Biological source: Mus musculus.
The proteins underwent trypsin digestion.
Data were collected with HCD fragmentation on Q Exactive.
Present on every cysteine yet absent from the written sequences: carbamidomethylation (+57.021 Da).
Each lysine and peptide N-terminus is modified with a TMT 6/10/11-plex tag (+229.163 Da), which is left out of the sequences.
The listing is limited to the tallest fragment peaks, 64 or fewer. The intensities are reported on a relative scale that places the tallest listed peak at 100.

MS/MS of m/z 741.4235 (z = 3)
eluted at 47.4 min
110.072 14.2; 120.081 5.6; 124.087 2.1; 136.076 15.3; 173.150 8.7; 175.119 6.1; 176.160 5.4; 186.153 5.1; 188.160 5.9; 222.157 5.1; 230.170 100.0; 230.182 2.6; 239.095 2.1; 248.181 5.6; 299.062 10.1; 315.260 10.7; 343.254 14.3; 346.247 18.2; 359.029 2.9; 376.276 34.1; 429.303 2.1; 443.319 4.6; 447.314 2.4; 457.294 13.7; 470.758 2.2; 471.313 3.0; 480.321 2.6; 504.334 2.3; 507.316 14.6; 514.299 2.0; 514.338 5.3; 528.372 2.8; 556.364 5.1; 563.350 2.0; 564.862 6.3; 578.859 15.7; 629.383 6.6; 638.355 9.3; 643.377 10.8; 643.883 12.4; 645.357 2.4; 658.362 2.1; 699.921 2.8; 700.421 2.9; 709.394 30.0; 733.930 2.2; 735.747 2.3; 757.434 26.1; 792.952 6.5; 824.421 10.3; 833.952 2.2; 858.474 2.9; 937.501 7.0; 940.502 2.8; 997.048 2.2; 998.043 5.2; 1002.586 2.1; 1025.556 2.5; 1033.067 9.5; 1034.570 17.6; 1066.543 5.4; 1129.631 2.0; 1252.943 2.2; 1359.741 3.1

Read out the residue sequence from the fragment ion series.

A neutral mass of 2221.249 Da follows from the precursor at m/z 741.4235 with charge 3+.

y series (read from the C-terminus; start 19.018, water plus a proton):
y1 376.276: +357.258 = K(+229.16)
y2 507.316: +131.040 = M
y3 638.355: +131.039 = M
y4 709.394: +71.039 = A
y5 824.421: +115.027 = D
y6 937.501: +113.080 = L/I
y7 1066.543: +129.042 = E
Taking the last y ion from MH+ leaves 1155.71 = a stretch that the mass alone does not identify

b-ion ladder, read starting at the N-terminus, from a single proton (1.007):
b1 343.254: +342.247 = L/I with the terminal +229.16
b2 457.294: +114.040 = N
b3 556.364: +99.070 = V

Across the two ladders, b 556.364 to the complement of y 1066.543: 600.36 = a stretch that the mass alone does not identify

What the steps support is LNV{600.36}ELDAMMK; they leave the rest open. Mass does not tell L from I, so L stands for either.

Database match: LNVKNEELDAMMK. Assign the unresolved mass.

K[TMT6plex]NE weighs 600.343, for the gap of 600.36.
Peptide mass: 2221.242 Da (calculated).

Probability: 0.99
Ions assigned: intact tag at 230.170 | a1 at 315.260 | b1 at 343.254 | y1 at 376.276 | a2 at 429.303 | b2 at 457.294 | y2 at 507.316 | b5²⁺ at 514.338 | a3 at 528.372 | b3 at 556.364 | b6²⁺ at 578.859 | y3 at 638.355 | b7²⁺ at 643.377 | b7²⁺ iso1 at 643.883 | b8²⁺ at 699.921 | internal-VKNE at 700.421 | y4 at 709.394 | p-NH3³⁺ at 735.747 | b9²⁺ at 757.434 | b10²⁺ at 792.952 | y5 at 824.421 | y10²⁺ at 833.952 | b11²⁺ at 858.474 | y6 at 937.501 | y12²⁺ at 940.502 | y7 at 1066.543